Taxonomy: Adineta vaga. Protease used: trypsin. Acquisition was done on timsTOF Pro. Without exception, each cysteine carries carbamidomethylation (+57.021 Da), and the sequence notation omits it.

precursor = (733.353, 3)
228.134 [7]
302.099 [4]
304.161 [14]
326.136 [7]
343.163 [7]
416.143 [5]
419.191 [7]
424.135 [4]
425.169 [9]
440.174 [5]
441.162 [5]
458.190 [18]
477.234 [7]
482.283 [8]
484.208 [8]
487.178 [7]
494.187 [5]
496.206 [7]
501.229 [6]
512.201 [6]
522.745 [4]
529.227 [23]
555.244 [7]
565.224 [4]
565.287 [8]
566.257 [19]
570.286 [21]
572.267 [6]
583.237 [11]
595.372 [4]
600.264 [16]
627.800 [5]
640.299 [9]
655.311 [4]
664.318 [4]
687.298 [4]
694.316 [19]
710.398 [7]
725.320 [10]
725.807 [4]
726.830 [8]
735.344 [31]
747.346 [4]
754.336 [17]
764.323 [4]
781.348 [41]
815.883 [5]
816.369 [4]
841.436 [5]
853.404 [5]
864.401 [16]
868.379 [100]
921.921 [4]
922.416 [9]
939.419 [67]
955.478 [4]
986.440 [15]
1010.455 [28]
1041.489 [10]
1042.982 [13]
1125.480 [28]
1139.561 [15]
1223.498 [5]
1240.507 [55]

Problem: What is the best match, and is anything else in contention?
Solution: IIEDPHHDSITSVNYSNEK 0.99

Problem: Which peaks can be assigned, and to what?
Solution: 477.234: y4, 640.299: y5, 754.336: y6, 853.404: y7, 1041.489: y9, 747.346: y13^2, 815.883: y14^2, 864.401: y15^2, 921.921: y16^2, 986.440: y17^2, 1042.982: y18^2, 522.745: b9^2, 922.416: y8-H2O, 939.419: b8-H2O, 1139.561: b10-H2O, 570.286: b10-H2O^2, 664.318: b12-H2O^2, 494.187: internal YSNE

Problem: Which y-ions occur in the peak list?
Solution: y4, y5, y6, y7, y9, y13, y14, y15, y16, y17 and y18.